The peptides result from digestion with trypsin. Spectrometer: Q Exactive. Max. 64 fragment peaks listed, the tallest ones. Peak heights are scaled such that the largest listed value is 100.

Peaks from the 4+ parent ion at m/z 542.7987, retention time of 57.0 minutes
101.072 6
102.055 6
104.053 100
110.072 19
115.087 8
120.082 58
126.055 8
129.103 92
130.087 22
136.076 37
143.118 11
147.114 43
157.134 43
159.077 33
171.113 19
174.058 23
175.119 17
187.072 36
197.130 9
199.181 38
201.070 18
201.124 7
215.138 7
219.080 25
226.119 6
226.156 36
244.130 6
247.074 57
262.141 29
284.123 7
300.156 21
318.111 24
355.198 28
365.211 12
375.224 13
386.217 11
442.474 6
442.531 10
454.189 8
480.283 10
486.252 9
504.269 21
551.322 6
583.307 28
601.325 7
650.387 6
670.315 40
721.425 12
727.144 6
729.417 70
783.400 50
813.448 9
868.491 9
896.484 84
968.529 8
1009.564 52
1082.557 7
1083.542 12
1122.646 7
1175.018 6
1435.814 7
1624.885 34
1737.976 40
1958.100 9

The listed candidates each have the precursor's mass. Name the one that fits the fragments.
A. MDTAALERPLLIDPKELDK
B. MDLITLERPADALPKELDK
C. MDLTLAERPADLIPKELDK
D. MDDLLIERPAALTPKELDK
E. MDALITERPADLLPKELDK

Answer: E
b and y ion matches: 7 for A, 7 for B, 7 for C, 8 for D and 10 for E.

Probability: 99%
Ions assigned:
104.053: immonium M
129.103: y1-H2O
729.417: y6
247.074: b2
147.114: y1
1737.976: y15
1624.885: y14
262.141: y2
355.198: internal PKE
583.307: internal PKELD
219.080: a2
318.111: b3
130.087: y1-NH3
300.156: internal DAL
504.269: y4
375.224: y3
365.211: y6²⁺
486.252: y4-H2O
284.123: internal PAD
244.130: y2-H2O
102.055: immonium E